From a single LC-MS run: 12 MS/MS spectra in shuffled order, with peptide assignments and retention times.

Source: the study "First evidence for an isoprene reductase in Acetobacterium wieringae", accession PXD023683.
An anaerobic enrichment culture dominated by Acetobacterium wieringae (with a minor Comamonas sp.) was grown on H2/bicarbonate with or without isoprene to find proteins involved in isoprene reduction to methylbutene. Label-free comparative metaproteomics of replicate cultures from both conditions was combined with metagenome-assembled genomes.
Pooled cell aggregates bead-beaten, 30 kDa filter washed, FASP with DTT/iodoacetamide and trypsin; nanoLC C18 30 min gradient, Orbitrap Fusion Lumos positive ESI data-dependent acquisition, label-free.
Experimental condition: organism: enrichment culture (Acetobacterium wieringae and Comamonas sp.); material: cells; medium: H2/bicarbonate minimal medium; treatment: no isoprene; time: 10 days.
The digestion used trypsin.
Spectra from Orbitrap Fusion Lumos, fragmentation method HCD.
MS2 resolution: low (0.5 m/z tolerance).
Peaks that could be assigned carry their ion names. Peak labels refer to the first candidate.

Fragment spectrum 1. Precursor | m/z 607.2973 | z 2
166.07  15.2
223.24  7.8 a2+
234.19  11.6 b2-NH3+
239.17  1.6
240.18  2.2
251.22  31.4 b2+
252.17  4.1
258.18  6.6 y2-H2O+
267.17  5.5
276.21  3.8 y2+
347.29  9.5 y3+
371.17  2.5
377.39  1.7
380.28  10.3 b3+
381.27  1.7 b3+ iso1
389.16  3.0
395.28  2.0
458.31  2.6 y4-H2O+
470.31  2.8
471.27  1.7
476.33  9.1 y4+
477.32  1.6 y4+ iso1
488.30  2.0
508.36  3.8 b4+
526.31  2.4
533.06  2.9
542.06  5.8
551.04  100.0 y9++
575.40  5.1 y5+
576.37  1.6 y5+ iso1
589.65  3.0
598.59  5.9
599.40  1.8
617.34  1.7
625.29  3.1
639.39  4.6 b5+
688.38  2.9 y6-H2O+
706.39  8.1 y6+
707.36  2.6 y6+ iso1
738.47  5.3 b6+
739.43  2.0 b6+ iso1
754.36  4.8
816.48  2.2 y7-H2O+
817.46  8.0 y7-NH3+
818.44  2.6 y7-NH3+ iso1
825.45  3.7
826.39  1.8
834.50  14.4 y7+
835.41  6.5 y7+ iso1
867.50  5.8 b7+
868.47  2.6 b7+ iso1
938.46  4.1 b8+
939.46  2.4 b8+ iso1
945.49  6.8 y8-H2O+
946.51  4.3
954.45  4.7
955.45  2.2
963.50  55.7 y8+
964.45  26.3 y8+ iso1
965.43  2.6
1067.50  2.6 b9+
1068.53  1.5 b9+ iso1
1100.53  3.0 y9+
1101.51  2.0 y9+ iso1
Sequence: IHEQMVEAEK
How sure: 0.99
Retention time: 23.5 min

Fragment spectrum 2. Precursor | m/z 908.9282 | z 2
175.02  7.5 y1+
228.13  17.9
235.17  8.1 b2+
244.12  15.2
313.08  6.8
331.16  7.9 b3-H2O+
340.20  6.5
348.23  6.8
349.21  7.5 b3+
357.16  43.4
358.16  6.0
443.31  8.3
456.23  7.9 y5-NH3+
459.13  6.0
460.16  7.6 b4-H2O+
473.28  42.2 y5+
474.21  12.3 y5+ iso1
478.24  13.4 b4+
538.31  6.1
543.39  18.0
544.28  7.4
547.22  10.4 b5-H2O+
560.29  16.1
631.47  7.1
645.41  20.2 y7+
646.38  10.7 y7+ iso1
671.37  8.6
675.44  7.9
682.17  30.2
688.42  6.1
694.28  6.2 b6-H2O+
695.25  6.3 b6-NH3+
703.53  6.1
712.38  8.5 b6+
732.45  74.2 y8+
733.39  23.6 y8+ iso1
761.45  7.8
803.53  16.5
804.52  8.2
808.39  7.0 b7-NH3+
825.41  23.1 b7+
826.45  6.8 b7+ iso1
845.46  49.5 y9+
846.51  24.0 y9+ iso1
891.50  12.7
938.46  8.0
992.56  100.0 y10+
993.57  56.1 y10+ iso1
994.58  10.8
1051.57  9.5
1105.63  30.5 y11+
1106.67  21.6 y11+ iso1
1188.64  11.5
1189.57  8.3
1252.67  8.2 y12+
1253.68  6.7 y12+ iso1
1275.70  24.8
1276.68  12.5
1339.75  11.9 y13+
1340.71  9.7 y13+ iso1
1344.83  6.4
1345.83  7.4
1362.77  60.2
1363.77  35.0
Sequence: FSNESM(+15.99)IFISGDAGAVR
How sure: 0.99
Retention time: 33.8 min

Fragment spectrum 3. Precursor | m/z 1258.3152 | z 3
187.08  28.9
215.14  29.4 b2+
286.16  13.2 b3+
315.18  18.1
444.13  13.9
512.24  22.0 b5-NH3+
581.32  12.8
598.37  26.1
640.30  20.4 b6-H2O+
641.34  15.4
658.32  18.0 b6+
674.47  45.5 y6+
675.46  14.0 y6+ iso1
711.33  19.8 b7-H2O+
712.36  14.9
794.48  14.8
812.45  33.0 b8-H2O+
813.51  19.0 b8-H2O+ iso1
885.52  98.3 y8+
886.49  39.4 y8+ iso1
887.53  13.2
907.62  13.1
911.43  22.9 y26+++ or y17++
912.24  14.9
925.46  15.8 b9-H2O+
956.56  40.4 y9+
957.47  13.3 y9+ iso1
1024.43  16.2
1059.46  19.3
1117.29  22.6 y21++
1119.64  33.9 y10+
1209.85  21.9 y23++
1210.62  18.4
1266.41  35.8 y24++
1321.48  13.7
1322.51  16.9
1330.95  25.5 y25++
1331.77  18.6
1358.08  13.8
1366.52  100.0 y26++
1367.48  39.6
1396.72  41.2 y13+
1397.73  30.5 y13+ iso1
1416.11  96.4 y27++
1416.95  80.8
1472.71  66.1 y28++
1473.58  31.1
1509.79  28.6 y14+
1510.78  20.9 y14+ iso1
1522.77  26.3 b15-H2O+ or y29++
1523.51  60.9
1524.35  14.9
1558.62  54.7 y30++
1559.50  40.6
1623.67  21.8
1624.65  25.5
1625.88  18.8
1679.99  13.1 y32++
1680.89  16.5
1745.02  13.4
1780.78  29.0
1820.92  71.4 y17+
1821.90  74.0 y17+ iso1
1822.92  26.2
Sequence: TLAENEATIVAELNAVQGKPVDIGGYYAPNPELTSK
How sure: 0.99
Retention time: 40.4 min

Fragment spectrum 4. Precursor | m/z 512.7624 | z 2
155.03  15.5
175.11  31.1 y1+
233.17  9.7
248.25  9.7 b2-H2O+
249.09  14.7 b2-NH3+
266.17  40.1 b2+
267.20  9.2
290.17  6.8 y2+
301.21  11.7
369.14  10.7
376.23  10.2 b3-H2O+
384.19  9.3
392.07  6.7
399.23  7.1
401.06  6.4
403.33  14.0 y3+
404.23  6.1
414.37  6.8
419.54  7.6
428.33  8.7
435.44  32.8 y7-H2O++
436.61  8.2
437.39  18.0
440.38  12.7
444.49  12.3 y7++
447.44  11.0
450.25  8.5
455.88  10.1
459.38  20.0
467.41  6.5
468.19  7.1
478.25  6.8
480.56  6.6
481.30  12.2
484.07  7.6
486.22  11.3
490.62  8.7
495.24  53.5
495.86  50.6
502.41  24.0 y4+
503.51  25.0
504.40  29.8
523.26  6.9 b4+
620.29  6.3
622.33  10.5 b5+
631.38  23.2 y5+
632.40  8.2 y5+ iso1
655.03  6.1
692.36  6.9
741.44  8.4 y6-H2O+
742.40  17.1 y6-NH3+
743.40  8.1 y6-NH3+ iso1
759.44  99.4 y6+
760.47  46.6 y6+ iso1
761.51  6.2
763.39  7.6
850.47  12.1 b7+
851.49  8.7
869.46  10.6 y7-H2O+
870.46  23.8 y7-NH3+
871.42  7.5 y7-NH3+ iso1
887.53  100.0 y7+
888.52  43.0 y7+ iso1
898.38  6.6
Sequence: HQQEVIDR
How sure: 0.99
Retention time: 21.6 min

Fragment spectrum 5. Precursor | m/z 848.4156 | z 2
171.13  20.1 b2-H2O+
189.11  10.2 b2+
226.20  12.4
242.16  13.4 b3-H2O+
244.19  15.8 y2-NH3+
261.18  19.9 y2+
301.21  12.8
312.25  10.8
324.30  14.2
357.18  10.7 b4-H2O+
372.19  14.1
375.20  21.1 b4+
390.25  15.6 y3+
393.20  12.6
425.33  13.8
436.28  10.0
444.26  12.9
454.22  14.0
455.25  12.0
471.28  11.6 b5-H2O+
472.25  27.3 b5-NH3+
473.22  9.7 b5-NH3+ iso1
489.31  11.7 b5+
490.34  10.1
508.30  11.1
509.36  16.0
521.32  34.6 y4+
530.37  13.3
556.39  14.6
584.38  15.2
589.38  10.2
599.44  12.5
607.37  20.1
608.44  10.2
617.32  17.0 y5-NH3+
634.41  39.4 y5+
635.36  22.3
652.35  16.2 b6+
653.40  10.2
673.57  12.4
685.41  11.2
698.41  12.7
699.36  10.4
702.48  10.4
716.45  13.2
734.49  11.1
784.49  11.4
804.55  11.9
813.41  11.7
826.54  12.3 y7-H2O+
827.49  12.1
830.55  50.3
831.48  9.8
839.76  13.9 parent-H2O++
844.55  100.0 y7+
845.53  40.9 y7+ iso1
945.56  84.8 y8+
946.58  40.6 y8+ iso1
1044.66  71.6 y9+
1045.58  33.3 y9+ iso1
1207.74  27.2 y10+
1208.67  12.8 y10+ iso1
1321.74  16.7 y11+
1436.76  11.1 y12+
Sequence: TSADNYVTPLLMENK
How sure: 0.99
Retention time: 35.7 min

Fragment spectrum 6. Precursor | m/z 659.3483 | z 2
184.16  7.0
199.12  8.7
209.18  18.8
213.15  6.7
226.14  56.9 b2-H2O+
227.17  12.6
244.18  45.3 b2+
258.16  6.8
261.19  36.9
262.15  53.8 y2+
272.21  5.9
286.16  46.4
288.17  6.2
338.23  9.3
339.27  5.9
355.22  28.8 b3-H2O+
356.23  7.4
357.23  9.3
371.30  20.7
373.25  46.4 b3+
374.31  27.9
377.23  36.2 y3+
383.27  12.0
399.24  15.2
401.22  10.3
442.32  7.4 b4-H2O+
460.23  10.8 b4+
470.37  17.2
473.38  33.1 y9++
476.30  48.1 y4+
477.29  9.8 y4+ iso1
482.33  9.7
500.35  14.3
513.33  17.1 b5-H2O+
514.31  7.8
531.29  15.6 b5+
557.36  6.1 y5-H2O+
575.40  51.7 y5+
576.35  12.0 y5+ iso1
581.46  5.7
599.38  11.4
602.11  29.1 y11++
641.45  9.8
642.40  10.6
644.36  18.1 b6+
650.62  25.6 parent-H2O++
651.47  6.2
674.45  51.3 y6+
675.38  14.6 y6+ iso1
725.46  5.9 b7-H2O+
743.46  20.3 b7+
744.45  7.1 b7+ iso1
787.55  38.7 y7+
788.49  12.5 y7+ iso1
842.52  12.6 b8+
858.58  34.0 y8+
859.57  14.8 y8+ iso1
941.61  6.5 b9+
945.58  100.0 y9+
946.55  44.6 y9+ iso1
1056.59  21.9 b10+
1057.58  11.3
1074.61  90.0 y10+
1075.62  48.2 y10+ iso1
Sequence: DKESAIVVVDDK
How sure: 0.99
Retention time: 27.5 min

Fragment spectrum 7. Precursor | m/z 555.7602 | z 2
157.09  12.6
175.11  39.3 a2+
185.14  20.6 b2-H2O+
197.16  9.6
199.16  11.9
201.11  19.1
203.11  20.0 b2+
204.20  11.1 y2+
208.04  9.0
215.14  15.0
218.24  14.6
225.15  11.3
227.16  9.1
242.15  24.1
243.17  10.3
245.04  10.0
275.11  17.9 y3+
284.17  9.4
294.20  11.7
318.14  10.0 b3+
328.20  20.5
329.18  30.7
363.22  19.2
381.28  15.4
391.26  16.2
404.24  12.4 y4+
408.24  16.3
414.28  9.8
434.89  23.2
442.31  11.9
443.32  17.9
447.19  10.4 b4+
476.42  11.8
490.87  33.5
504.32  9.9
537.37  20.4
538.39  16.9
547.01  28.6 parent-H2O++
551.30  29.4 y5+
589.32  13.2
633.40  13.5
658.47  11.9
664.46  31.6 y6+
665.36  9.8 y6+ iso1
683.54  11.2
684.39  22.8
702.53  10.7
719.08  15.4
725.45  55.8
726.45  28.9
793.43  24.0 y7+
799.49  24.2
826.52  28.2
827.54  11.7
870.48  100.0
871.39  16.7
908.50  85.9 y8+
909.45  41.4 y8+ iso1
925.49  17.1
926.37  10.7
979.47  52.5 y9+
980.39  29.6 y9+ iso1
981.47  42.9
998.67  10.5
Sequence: MADELFEAGK
How sure: 0.99
Retention time: 31.8 min

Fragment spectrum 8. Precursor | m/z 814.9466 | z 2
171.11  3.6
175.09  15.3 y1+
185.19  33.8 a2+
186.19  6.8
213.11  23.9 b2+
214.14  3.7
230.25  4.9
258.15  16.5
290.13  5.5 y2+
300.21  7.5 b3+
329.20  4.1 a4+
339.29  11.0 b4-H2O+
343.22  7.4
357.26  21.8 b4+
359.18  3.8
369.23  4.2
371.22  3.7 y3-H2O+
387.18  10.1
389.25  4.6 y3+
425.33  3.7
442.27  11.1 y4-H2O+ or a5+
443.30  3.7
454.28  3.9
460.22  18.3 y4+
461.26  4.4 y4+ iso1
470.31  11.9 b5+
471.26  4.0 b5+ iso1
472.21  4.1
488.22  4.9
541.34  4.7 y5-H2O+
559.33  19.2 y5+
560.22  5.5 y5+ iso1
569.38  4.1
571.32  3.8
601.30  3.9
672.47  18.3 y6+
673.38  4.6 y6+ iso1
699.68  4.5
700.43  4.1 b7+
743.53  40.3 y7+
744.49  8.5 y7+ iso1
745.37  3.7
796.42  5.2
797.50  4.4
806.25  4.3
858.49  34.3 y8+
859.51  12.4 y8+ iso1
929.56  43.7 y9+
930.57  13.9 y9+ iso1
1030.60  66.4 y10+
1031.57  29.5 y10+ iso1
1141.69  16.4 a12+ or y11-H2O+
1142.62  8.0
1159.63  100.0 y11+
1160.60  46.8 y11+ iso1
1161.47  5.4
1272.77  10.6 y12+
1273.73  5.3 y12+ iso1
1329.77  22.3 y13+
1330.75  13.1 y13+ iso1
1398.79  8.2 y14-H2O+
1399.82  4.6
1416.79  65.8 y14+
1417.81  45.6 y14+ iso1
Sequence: VISGIETADAIVAVDR
How sure: 0.99
Retention time: 36.1 min

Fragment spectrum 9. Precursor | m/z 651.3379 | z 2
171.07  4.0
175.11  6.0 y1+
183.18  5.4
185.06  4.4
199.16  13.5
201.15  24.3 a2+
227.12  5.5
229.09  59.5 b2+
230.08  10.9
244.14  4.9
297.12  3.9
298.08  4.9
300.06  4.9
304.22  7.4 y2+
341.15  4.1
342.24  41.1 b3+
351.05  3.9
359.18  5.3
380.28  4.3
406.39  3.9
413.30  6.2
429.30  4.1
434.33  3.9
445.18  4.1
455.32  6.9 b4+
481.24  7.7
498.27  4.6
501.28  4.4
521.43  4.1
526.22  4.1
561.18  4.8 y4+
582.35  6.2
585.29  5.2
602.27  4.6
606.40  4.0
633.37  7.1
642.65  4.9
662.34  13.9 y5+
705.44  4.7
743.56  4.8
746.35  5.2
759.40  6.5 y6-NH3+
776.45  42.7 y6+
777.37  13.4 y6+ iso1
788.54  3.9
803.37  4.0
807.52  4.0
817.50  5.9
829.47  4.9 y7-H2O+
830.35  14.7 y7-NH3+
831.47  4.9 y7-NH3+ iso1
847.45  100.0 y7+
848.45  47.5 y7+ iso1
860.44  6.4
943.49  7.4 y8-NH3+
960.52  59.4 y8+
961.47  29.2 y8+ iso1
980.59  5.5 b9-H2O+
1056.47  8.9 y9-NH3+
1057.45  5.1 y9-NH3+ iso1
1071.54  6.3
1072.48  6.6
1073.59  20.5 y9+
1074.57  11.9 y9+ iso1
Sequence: DLLLANTQEER
How sure: 0.99
Retention time: 31.6 min

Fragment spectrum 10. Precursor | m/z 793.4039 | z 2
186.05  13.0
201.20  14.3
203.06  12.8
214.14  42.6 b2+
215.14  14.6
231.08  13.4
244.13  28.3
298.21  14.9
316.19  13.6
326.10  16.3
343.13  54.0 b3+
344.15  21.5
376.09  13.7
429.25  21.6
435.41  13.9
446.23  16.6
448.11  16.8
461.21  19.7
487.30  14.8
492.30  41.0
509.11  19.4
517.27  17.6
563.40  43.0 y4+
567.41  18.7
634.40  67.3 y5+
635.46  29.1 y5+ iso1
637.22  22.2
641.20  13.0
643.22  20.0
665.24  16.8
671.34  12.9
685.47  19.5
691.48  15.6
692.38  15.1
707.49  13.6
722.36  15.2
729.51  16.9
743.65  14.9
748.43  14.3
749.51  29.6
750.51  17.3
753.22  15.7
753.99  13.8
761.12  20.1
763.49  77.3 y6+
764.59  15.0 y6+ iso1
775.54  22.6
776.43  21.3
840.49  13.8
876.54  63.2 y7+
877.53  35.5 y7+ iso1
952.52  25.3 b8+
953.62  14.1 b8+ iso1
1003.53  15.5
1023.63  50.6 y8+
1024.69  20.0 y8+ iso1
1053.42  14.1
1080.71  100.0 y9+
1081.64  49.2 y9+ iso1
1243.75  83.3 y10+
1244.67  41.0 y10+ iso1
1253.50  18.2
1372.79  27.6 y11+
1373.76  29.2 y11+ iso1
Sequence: VNEYGFIEAPYRK
How sure: 0.99
Retention time: 31.6 min

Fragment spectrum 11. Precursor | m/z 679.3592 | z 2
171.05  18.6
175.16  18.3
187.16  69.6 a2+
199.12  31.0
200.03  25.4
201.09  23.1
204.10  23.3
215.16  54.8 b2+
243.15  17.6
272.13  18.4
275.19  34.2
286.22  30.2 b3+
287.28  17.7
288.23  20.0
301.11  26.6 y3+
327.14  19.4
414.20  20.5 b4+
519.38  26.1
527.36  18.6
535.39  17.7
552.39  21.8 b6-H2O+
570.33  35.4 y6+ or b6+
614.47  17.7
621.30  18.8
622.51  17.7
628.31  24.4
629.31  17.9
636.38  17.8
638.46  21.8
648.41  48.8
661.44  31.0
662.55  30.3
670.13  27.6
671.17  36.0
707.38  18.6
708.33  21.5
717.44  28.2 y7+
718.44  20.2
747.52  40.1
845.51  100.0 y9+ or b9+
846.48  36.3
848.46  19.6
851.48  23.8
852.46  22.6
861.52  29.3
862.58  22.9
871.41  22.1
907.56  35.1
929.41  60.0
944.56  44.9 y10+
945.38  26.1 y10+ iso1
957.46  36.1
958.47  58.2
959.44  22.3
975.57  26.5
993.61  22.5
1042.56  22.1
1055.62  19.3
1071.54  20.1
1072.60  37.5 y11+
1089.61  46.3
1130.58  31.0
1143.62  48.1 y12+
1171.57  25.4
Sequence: TLAQVGAFGPDGPK
How sure: 0.99
Retention time: 31.9 min

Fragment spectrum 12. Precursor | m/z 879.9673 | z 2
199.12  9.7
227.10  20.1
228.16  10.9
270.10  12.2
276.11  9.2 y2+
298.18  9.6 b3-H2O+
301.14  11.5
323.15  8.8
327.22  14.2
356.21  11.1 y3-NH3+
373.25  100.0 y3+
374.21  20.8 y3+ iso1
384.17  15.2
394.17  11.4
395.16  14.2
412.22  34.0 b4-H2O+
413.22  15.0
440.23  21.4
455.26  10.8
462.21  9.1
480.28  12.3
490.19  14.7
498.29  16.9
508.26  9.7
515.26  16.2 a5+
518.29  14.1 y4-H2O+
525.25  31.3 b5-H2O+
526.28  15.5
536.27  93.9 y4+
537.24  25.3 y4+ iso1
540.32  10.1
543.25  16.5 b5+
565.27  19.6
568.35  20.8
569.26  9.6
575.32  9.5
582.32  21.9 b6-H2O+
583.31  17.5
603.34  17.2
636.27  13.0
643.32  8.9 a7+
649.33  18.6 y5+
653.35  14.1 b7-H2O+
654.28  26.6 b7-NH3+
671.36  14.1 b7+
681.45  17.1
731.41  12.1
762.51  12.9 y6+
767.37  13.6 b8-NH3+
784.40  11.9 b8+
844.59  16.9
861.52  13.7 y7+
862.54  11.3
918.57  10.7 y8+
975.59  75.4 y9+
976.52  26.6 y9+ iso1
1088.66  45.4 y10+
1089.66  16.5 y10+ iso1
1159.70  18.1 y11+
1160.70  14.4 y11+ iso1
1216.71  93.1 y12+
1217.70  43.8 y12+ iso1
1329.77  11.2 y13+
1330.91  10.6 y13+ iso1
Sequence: EGENLGAIGGVLIYPEK
How sure: 0.99
Retention time: 38.1 min